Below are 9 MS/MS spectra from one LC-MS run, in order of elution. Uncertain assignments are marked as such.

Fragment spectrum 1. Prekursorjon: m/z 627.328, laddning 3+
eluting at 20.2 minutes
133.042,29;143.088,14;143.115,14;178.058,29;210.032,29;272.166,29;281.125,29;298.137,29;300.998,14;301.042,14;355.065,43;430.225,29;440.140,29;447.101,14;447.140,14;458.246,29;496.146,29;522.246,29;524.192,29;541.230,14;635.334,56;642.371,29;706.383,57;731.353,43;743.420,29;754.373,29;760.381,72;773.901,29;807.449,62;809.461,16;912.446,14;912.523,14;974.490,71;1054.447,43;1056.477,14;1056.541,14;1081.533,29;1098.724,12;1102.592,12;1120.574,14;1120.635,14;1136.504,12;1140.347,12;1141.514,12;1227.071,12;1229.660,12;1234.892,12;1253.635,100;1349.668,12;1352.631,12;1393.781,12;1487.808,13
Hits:
* KATESTAAVDVTALEM[+15.9949]VK	0.90
Peaks accounted for: {"b4": 430.225, "y4": 522.246, "y5": 635.334, "y6": 706.383, "y7-64": 743.420, "b8": 760.381, "b10": 974.490, "b11-17": 1056.541, "y10-18": 1102.592, "y10": 1120.574}

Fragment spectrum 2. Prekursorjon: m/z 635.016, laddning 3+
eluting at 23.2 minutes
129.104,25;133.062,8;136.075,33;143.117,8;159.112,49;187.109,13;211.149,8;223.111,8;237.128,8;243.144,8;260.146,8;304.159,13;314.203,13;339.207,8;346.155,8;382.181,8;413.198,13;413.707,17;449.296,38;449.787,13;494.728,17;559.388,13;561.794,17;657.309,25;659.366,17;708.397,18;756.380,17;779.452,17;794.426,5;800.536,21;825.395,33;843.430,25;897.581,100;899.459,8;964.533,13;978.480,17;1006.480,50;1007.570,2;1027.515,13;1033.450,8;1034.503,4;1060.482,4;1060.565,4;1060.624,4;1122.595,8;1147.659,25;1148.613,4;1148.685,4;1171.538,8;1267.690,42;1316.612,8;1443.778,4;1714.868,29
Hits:
* RHSEFVSYPIQLVVTK	0.90
Peaks accounted for: {"y1-18": 129.104, "Y immonium": 136.075, "internal VS-28": 159.112, "internal VS": 187.109, "b7-18^2": 413.198, "y8^2": 449.296, "b8-18^2": 494.728, "y5": 559.388, "b5": 657.309, "b6": 756.380, "y7": 800.536, "b7-18": 825.395, "y8": 897.581, "a8": 978.480, "b8": 1006.480, "y9": 1060.624, "y10": 1147.659}

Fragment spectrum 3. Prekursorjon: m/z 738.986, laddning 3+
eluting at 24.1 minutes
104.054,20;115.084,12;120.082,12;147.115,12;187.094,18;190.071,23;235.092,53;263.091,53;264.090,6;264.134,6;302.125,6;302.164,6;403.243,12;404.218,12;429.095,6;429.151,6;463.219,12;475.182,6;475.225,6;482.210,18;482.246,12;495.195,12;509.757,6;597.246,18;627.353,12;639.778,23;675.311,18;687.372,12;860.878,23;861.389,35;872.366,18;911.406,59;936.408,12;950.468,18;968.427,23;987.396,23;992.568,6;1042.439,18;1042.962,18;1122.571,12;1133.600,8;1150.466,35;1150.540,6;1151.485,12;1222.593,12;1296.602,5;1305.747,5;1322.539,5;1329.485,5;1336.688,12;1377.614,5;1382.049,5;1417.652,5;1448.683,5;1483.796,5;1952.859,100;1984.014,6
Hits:
* MMMTSGQAVKYDGAFDC[+57.0215]FR	0.99
Peaks accounted for: {"M immonium": 104.054, "F immonium": 120.082, "a2": 235.092, "b2": 263.091, "y3": 482.210, "y4": 597.246, "y10^2": 639.778, "y15^2": 860.878, "y7": 872.366, "y16^2": 911.406, "y17-17^2": 968.427, "y8": 987.396, "y18^2": 1042.439, "y9": 1150.466, "y11": 1377.614, "y12": 1448.683, "y17": 1952.859}

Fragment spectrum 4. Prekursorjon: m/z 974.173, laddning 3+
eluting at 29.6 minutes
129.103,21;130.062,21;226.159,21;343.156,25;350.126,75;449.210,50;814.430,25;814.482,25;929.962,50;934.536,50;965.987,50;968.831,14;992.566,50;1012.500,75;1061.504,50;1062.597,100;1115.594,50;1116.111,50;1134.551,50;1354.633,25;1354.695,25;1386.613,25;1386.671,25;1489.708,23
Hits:
* SFDVNKPGSEIDDLKGGVAGGSILNGVFK	0.60
* anything else	0.40
Peaks accounted for: {"y1-18": 129.103, "b4": 449.210, "b18^2": 929.962, "y9": 934.536, "b10": 1061.504, "y11": 1062.597, "y23^2": 1115.594, "b13-18": 1386.613}

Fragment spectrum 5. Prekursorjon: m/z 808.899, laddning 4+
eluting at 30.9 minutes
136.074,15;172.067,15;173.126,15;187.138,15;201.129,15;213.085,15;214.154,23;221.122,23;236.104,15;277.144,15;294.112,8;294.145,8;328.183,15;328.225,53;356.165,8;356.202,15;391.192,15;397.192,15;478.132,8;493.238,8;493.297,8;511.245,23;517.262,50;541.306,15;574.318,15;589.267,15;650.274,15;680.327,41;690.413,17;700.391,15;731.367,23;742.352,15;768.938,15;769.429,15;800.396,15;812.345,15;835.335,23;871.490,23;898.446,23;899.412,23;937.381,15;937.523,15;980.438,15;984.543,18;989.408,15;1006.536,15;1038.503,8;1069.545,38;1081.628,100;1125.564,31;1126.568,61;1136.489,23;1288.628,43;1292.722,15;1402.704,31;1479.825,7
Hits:
* GGSMHM[+15.9949]FAPGFYGGNGIVGAQVPLGAGLAFAHK	0.35
* GGSM[+15.9949]HMFAPGFYGGNGIVGAQVPLGAGLAFAHK	0.25
* anything else	0.40
Peaks accounted for for the first candidate: {"b12^2": 650.274, "b8": 835.335, "y9": 871.490, "b10": 989.408, "y11": 1081.628, "b11": 1136.489}
Another precursor seems to contribute: TLLYGGIFAYPADSK (2+, m/z 808.42): b3 328.225, y8 898.446, y11 1125.564, y12 1288.628

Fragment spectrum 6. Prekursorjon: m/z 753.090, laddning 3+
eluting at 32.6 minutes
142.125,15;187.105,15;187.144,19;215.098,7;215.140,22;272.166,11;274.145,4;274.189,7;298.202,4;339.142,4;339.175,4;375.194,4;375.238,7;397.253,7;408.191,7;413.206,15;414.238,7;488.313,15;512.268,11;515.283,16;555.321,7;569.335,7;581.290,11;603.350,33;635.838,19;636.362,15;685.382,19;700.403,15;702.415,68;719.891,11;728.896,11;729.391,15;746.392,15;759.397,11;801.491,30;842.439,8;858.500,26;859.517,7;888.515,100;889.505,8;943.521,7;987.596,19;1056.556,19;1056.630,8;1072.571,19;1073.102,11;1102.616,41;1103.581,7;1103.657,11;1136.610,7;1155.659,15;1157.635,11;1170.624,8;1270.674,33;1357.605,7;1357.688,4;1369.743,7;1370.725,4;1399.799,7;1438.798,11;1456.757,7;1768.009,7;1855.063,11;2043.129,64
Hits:
* LTGMSLRVPTVDVSVVDLTVR	0.99
Peaks accounted for: {"a2": 187.144, "b2": 215.140, "y2": 274.189, "y3": 375.238, "internal PTVD": 413.206, "y4": 488.313, "b11-18^2": 569.335, "y5": 603.350, "b12^2": 635.838, "b13^2": 685.382, "y13^2": 700.403, "y6": 702.415, "b14-18^2": 719.891, "b14^2": 728.896, "y7": 801.491, "b8": 858.500, "y8": 888.515, "y9": 987.596, "y20^2": 1072.571, "y10": 1102.616, "b11": 1155.659, "b12": 1270.674, "b13": 1369.743, "y13": 1399.799, "b14-18": 1438.798, "b14": 1456.757, "y16": 1768.009, "y17": 1855.063, "y19": 2043.129}

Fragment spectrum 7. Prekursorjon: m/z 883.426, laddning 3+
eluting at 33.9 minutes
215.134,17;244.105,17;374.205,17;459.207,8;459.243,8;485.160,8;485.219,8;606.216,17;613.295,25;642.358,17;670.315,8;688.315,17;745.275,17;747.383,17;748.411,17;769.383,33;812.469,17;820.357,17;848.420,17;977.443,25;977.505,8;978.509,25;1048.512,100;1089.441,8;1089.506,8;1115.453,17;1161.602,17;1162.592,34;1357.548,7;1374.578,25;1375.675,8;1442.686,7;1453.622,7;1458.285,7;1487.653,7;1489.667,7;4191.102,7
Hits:
* IENQQGVNNFDDILAETDGVMVAR	0.90
Peaks accounted for: {"y4-17": 459.243, "b5": 613.295, "b6": 670.315, "y7": 747.383, "b7": 769.383, "y8": 848.420, "y10": 1048.512, "y11": 1161.602, "b12-17": 1357.548, "b12": 1374.578, "b13": 1487.653}

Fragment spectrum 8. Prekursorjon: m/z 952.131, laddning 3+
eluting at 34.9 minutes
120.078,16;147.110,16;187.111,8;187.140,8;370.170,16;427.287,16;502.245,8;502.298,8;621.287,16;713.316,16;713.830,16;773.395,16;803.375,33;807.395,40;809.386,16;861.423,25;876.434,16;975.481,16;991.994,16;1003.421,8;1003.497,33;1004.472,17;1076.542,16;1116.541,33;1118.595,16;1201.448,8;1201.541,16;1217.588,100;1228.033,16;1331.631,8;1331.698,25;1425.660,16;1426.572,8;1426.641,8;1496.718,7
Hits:
* VRTDSTFPAGFMDVITLEATNEHFR	0.90
Peaks accounted for: {"b2-17^2": 120.078, "internal VITL": 427.287, "b13^2": 713.316, "y6": 803.375, "b7": 807.395, "b16-17^2": 861.423, "b9": 975.481, "y9": 1116.541, "y10": 1217.588, "b24-18^2": 1331.631, "b13": 1425.660}

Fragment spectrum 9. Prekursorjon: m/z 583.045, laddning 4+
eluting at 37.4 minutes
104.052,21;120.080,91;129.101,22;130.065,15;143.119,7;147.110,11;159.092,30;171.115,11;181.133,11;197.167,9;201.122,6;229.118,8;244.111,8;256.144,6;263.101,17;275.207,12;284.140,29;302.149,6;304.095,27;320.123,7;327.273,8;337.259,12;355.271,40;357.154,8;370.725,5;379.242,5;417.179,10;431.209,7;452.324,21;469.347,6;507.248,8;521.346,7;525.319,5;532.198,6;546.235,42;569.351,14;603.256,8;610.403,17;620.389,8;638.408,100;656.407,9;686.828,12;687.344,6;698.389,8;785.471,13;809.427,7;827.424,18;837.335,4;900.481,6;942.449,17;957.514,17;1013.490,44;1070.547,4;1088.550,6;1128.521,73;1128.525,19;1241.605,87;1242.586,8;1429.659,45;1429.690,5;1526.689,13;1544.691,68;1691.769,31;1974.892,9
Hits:
* KLLPWFDGMLDADEEFFKK	0.99
Peaks accounted for: {"M immonium": 104.052, "F immonium": 120.080, "y1-18": 129.101, "y1": 147.110, "W immonium": 159.092, "internal LD-28": 201.122, "internal LD": 229.118, "internal PW-28": 256.144, "internal FD": 263.101, "y2": 275.207, "internal PW": 284.140, "internal DGM": 304.095, "internal FDG": 320.123, "a3": 327.273, "b3-18": 337.259, "b3": 355.271, "internal DGML": 417.179, "internal PWF": 431.209, "b4": 452.324, "y8^2": 507.248, "internal PWFD": 546.235, "y4": 569.351, "internal PWFDG": 603.256, "a5": 610.403, "b5-18": 620.389, "b5": 638.408, "y11^2": 686.828, "y5": 698.389, "b6": 785.471, "y6-18": 809.427, "y6": 827.424, "b7": 900.481, "y7": 942.449, "b8": 957.514, "y8": 1013.490, "b9-18": 1070.547, "b9": 1088.550, "y9": 1128.521, "y10": 1241.605, "y12": 1429.659, "y13-18": 1526.689, "y13": 1544.691, "y14": 1691.769, "y16": 1974.892}

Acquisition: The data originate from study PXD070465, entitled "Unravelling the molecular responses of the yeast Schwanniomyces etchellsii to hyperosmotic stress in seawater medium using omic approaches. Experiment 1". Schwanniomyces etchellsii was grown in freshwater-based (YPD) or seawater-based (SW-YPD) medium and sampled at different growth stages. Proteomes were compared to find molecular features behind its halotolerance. Recorded for this sample: organism: Schwanniomyces etchellsii; strain: CECT 11406; material: yeast cells. enzyme=trypsin. Spectra were acquired on TripleTOF 6600+.